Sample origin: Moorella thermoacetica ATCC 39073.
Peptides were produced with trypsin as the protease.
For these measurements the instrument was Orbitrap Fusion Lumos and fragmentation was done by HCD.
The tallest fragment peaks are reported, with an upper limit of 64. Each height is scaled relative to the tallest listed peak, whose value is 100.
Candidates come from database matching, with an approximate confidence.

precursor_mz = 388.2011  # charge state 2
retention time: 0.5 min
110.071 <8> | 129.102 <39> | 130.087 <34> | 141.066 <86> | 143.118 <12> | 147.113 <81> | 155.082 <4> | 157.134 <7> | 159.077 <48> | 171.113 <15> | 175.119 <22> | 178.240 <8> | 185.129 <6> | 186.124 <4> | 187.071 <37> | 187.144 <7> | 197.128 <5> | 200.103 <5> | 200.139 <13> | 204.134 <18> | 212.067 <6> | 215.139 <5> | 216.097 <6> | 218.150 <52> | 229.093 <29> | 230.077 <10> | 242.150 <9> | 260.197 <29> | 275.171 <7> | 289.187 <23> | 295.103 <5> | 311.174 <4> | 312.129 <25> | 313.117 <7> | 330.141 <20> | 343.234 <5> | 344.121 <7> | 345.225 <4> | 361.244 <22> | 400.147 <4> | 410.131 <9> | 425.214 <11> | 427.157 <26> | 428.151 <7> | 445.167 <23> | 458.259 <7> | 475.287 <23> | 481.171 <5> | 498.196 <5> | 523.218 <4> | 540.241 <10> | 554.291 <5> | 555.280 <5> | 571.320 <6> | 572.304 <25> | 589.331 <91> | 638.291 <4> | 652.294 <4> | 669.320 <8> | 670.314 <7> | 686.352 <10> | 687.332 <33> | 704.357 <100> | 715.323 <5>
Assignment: ADNNTIK [firm]
Error: +0.6 ppm; Share of listed intensity explained: 63%; Bond coverage: 6 of 6; Order not shown by the fragments: none
Explained peaks:
129.102  y1-18
130.087  y1-17
147.113  y1
159.077  a2
187.071  b2
187.144  internal TI-28
197.128  internal TI-18
215.139  internal TI
216.097  internal NT
229.093  internal NN
230.077  internal DN
260.197  y2
312.129  internal NNT-18
330.141  internal NNT
343.234  y3-18
344.121  internal DNN
361.244  y3
445.167  internal DNNT
458.259  y4-17
475.287  y4
498.196  b5-18
571.320  y5-18
572.304  y5-17
589.331  y5
686.352  y6-18
687.332  y6-17
704.357  y6